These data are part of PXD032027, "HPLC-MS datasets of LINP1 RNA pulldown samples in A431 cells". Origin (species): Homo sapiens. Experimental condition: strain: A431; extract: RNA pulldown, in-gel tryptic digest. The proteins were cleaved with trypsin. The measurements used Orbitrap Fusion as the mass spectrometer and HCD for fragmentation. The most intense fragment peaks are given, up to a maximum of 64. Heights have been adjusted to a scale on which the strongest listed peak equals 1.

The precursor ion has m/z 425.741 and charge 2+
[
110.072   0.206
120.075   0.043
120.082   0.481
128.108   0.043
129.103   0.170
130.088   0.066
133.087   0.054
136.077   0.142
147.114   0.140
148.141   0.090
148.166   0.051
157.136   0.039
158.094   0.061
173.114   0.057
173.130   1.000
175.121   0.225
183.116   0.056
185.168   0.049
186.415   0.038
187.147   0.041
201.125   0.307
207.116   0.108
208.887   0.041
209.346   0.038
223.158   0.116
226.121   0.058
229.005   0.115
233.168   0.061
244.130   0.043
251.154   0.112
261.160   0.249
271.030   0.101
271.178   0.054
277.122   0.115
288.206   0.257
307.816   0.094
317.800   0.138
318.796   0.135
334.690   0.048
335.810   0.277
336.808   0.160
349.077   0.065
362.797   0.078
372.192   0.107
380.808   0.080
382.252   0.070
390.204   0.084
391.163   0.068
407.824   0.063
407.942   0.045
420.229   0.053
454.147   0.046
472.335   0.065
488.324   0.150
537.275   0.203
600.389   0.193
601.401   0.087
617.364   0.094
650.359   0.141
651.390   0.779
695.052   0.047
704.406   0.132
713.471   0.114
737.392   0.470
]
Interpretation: ISLFENK
ID confidence: near certain, 99%
Backbone bonds with an ion: 6 of 6
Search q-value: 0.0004
From protein: Beta/gamma crystallin domain-containing protein 1 (CRYBG1, Q9Y4K1)
Taxon: Homo sapiens
Assigned peaks: y1 at 147.114 | y2 at 261.160 | y3 at 390.204 | y4 at 537.275 | y5 at 650.359 | y6 at 737.392 | b2 at 201.125 | y1-H2O at 129.103 | y1-NH3 at 130.088 | y2-NH3 at 244.130 | y3-H2O at 372.192 | b2-H2O at 183.116 | a2 at 173.130 | imm. F at 120.082